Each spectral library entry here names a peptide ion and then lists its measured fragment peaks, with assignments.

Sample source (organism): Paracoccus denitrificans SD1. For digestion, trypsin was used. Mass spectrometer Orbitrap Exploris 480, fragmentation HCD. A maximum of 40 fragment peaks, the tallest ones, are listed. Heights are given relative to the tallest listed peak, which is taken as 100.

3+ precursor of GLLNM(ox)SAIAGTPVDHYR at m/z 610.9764
143.118	52	a2
171.113	31	b2
175.119	12	y1
183.113	15	?
185.165	16	?
201.123	49	?
211.107	10	?
218.150	12	?
228.134	12	internal LN
229.118	12	?
233.128	29	?
261.123	20	?
262.085	17	internal NM(ox)
332.160	14	?
393.698	67	y6(2+)
402.144	10	?
420.154	9	internal NM(ox)SA
475.241	30	y3
497.257	73	?
508.248	11	y9(2+)
549.270	16	?
565.280	12	?
590.267	25	y4
662.326	32	?
689.341	12	y5
706.390	14	?
717.349	9	y13(2+)
732.369	11	?
733.390	51	?
774.373	9	y14(2+)
786.388	100	y6
887.439	11	y7
896.453	29	?
906.500	9	?
944.459	38	y8
966.483	11	?
993.506	41	?
997.484	9	y9-18
1015.496	49	y9
1128.578	21	y10
Chance of being right: 99%

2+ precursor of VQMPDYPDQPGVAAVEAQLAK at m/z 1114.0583
211.107	7	b2-17
213.087	22	internal PD
218.150	8	y2
228.134	72	b2
331.233	7	y3
341.145	14	internal PDQ
344.127	11	internal MPD
348.156	6	?
359.174	14	b3
376.150	31	internal PDY
475.219	6	?
479.195	10	?
507.189	11	internal MPDY
530.329	12	y5
588.230	12	internal PDYPD
603.277	15	?
605.256	5	?
658.320	13	?
659.378	13	y6
706.321	6	a6
716.290	20	internal PDYPDQ
734.317	22	b6
747.400	16	y15(2+)
758.441	8	y7
823.432	6	?
828.933	15	y16(2+)
829.457	21	?
847.322	6	?
900.515	24	y9
934.973	36	y18(2+)
1000.489	20	y19(2+)
1056.617	7	?
1074.458	6	b9
1153.657	95	y12
1264.691	13	y13-17
1281.716	16	y13
1396.744	8	y14
1493.795	100	y15
1656.861	10	y16
1868.941	25	y18
Chance of being right: 99%

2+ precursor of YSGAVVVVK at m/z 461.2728
70.066	2	?
72.081	11	imm(V)
74.061	3	?
84.081	4	imm(K-17)
86.097	9	?
101.071	3	?
110.072	6	?
119.050	2	?
120.081	4	?
129.102	5	y1-18
130.086	4	y1-17
136.076	100	imm(Y)
147.113	8	y1
178.086	7	?
187.144	20	?
199.144	2	internal VV
204.135	2	?
215.139	2	?
216.097	2	internal SGA
223.108	26	a2
228.135	3	internal GAV
246.181	5	y2
251.103	8	b2
290.114	2	b3-18
315.166	4	internal SGAV
327.202	8	internal GAVV
345.250	6	y3
386.239	6	?
414.235	7	?
426.271	7	?
444.317	5	y4
513.304	6	?
533.276	6	?
541.312	2	?
543.388	3	y5
614.424	2	y6
671.444	17	y7
706.397	6	?
737.366	2	?
758.476	18	y8
Chance of being right: 99%

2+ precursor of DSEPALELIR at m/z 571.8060
84.045	9	imm(E-18)
84.081	4	?
86.097	18	imm(L/I)
88.040	5	a1
90.168	6	?
102.055	44	imm(E)
110.072	20	?
120.081	6	?
129.102	12	?
130.050	7	?
141.102	10	internal PA-28
157.061	4	?
169.097	21	internal PA
175.071	14	a2
175.119	15	y1
185.056	23	b2-18
199.071	12	?
203.066	15	b2
215.139	4	internal LE-28
243.133	5	internal LE
266.162	5	?
282.181	3	internal PAL
286.102	3	?
288.203	5	y2
314.098	24	b3-18
330.275	4	?
358.271	3	?
365.218	4	?
401.287	13	y3
406.255	60	y7(2+)
411.224	3	internal EPAL
440.314	3	?
524.309	4	internal PALEL
530.329	21	y4
553.396	4	?
643.414	26	y5
714.450	25	y6
800.485	4	?
811.503	100	y7
940.552	4	y8
Chance of being right: 99%